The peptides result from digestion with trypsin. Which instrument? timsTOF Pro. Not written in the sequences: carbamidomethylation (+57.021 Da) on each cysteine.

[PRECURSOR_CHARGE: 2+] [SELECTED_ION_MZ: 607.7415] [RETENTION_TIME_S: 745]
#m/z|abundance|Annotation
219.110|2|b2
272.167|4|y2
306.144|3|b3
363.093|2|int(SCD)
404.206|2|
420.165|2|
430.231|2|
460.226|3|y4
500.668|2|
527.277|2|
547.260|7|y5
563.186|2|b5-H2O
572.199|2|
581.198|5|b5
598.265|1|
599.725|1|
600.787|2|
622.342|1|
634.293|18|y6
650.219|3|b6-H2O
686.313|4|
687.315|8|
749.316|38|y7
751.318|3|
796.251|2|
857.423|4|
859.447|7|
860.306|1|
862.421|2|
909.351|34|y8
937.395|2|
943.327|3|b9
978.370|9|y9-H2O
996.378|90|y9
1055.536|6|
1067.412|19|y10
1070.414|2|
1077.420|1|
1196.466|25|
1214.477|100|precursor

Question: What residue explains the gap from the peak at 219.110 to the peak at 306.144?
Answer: Gap: 87.034 | Match: serine (S) | Residue mass: 87.032

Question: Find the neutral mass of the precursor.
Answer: 1213.468 Da, calculated as (m/z − 1.00728) × 2.

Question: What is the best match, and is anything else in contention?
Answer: FASCDSSGMPR
Confidence in the match: 99%